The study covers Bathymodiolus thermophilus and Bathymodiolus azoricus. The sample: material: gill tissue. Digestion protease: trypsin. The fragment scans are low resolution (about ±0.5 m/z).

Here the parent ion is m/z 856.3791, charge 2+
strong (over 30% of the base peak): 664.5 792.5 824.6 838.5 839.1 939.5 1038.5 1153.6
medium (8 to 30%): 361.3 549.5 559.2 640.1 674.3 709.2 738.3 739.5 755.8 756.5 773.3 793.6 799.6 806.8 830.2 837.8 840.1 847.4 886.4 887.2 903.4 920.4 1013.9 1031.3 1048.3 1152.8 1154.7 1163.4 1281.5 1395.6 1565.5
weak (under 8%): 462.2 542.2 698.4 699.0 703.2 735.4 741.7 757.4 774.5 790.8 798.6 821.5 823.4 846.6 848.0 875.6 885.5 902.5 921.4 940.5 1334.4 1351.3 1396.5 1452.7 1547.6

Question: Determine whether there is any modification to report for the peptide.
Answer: Yes. To be listed: oxidation on M8.

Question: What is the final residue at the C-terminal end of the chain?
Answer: K, that is, lysine.

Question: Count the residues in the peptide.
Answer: 16 residues in total.

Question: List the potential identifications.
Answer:
  NSDNQDVM[Oxidation]GADSTTIK 0.99

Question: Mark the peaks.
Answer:
- y3+, 361.3
- y4+, 462.2
- b5-NH3+, 542.2
- y5+, 549.5
- b5+, 559.2
- y6+, 664.5
- b6+, 674.3
- y13++, 698.4
- y7+, 735.4
- y14++, 755.8
- b7+, 773.3
- y8+, 792.5
- y8+ 13C, 793.6
- y15++, 799.6
- parent-H2O++, 847.4
- b8-H2O+, 902.5
- b8-NH3+, 903.4
- b8+, 920.4
- y9+, 939.5
- y9+ 13C, 940.5
- b10-NH3+, 1031.3
- y10+, 1038.5
- y11+, 1153.6
- y11+ 13C, 1154.7
- b11+, 1163.4
- y12+, 1281.5
- b13-NH3+, 1334.4
- y13+, 1395.6
- y13+ 13C, 1396.5
- b14+, 1452.7
- b15-H2O+, 1547.6

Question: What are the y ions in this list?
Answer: y3, y4, y5, y6, y7, y8, y9, y10, y11, y12, y13, y14 and y15.